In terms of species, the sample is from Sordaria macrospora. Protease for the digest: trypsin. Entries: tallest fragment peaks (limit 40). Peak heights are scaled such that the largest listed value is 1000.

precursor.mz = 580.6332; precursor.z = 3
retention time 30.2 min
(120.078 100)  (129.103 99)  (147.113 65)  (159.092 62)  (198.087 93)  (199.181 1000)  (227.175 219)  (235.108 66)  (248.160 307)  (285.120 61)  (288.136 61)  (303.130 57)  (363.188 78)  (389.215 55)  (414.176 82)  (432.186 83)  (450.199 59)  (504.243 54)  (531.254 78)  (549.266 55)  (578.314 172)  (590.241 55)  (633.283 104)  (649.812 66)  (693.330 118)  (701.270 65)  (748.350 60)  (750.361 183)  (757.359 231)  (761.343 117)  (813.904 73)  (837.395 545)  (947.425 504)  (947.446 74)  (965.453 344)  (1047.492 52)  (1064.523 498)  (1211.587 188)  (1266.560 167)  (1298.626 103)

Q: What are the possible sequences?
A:
* LLGSASFVQSGDSKDTK [firm, 99%]

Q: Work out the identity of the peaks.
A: y_1-H2O = 129.103; y_1 = 147.113; a_2 = 199.181; b_2 = 227.175; internal-SF = 235.108; y_2 = 248.160; internal-GSAS = 303.130; y_3 = 363.188; y_5 = 578.314; y_12^2 = 649.812; y_15-H2O^2 = 748.350; y_7 = 750.361; y_15^2 = 757.359; y_16^2 = 813.904; y_8 = 837.395; y_9-H2O = 947.446; y_9 = 965.453; y_10-NH3 = 1047.492; y_10 = 1064.523; y_11 = 1211.587; y_12 = 1298.626
Likely co-fragmented peptide: VNWQEDVDR (2+, m/z 580.77): y_3 = 389.215; y_4 = 504.243; y_5 = 633.283; y_6 = 761.343; y_7 = 947.425